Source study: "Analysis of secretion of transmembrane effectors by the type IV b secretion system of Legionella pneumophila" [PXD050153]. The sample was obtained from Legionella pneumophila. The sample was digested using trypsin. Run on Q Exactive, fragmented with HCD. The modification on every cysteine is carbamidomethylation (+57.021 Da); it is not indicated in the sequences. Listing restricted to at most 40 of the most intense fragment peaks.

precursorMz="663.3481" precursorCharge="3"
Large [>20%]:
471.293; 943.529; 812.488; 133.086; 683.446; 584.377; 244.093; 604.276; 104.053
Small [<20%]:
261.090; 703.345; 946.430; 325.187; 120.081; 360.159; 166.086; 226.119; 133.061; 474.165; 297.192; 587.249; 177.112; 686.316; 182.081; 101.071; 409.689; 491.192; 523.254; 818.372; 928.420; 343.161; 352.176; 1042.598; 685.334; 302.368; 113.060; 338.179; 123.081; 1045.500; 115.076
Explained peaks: 471.293 = y5 | 584.377 = y6 +L | 683.446 = y7 +V | 812.488 = y8 +E | 943.529 = y9 +M | 1042.598 = y10 +V | 491.192 = b4 | 604.276 = b5 +L | 703.345 = b6 +V | 818.372 = b7 +D | 946.430 = b8 +Q | 1045.500 = b9 +V | 474.165 = b4-NH3 | 587.249 = b5-NH3 | 685.334 = b6-H2O | 686.316 = b6-NH3 | 928.420 = b8-H2O | 101.071 = a1 | 226.119 = internal-PGA | 244.093 = internal-DQ | 261.090 = internal-ME | 325.187 = internal-PGAV | 343.161 = internal-VDQ | 360.159 = internal-VME | 104.053 = immonium M
First choice: QQSM[Oxidation]LVDQVMEVLPGAVK
Match probability: 99%
Mods: oxidation on M4 | Elemental formula: C85H146N22O28S2 | Calculated monoisotopic mass: 1987.0118 Da | Precursor error: +5.3 ppm | Intensity explained: 75% | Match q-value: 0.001 | Source protein: Protein-export membrane protein SecF (secF, Q5ZU08) | Position in protein: 98-115 | Protein's organism: Legionella pneumophila